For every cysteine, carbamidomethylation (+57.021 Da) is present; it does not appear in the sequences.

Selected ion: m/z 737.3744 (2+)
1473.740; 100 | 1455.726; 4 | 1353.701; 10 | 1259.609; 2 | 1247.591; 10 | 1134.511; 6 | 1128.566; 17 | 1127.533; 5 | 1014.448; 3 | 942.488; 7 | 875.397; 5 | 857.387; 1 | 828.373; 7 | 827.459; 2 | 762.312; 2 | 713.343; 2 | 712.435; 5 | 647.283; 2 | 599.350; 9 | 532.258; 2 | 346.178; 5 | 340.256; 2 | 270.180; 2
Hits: {"K[hydroxyisobutyryl]MWDDLPEVVR": "fairly confident, 90%"}
Modified residues: hydroxyisobutyrylation on K1 | Explained intensity: 76% | Bonds covered: 6 of 10 | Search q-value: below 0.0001 | Source protein: D-beta-hydroxybutyrate dehydrogenase, mitochondrial (Bdh1, Q80XN0) | Residues: 259-269 | Organism: Mus musculus | Neutral mass: 1472.734 Da | Order not fixed by the main ion series: P7-R11
Assigned peaks: 346.178 [b2], 532.258 [b3], 599.350 [y5], 647.283 [b4], 712.435 [y6], 762.312 [b5], 827.459 [y7], 857.387 [b6-H2O], 875.397 [b6], 942.488 [y8], 1128.566 [y9], 1259.609 [y10], 1473.740 [prec]

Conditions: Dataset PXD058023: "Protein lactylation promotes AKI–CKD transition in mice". Source species: Mus musculus. Conditions of this sample: material: kidney. Protease for the digest: trypsin. The experiment used timsTOF Pro as its mass spectrometer. Multiply charged fragments may be listed at their singly charged m/z, since the data were charge-deconvoluted.